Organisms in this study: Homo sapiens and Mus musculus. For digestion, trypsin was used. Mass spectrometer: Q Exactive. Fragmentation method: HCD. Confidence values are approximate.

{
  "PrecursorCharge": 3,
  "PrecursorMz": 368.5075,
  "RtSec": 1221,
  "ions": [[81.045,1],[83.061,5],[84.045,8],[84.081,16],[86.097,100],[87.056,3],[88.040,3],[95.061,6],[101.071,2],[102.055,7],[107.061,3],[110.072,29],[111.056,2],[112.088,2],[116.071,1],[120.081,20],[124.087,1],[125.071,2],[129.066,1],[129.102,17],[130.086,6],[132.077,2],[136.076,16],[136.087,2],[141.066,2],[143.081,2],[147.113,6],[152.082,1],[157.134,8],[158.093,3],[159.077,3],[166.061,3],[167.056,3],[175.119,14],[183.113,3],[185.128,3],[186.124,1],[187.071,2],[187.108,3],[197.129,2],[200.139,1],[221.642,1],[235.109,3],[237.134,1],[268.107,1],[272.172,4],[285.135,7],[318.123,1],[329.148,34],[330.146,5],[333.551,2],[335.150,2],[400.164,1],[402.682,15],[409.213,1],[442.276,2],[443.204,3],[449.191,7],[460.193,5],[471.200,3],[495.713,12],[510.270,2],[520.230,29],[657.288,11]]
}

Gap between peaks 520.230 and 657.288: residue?
The match is histidine (H): gap 137.058, residue mass 137.059.

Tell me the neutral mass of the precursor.
By the relation M = (m/z − 1.00728) × 3, M is 1102.501 Da.

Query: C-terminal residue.
Arginine, symbol R.

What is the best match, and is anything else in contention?
LADFHANC[+57.0215]R
Confidence in the match: very strong

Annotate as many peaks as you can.
86.097  imm L/I
329.148  y5 2+
520.230  y4
110.072  imm H
120.081  imm F
402.682  y6 2+
175.119  y1
495.713  y8 2+
657.288  y5
157.134  a2
285.135  int FH
449.191  y3
460.193  y7 2+
88.040  imm D
185.128  b2
159.077  int AD-CO
87.056  imm N
158.093  y1-NH3
471.200  int ADFH
335.150  y2
112.088  imm R-NH3
187.071  int AD
400.164  int DFH
318.123  y2-NH3

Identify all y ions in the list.
y1, y2, y3, y4, y5, y6, y7 and y8.

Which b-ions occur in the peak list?
b2.

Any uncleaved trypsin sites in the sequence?
Missed sites: 0.

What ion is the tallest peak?
The identity of the m/z 86.097 peak is imm L/I: the immonium ion of leucine or isoleucine.